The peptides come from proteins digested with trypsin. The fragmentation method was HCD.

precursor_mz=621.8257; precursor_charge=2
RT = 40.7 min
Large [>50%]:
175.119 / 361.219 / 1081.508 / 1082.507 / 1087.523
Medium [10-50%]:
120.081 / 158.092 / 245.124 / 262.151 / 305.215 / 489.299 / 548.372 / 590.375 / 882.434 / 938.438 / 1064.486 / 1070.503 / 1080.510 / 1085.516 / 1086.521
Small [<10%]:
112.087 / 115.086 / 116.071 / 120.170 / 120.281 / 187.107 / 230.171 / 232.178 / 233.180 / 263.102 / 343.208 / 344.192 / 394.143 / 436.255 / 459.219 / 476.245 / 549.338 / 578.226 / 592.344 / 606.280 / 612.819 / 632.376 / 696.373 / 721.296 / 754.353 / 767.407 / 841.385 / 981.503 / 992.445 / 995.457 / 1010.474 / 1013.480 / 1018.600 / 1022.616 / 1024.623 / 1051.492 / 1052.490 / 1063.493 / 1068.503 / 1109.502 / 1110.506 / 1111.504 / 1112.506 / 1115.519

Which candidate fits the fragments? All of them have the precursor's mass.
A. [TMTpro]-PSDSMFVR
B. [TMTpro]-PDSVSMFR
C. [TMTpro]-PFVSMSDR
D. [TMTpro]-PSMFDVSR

Option D: [TMTpro]-PSMFDVSR. b and y ions matched to peaks: 4 for A, 2 for B, 3 for C and 10 for D.

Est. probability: 99%
Peak assignments:
imm R-NH3: 112.087
imm F: 120.081
y1-NH3: 158.092
y1: 175.119
y2-NH3: 245.124
y2: 262.151
intact tag: 305.215
y3-H2O: 343.208
y3-NH3: 344.192
y3: 361.219
int. MFD: 394.143
y4-NH3: 459.219
y4: 476.245
b2: 489.299
a3: 592.344
p-H2O 2+: 612.819
y6: 754.353
b4: 767.407
y7: 841.385
b5: 882.434
b6: 981.503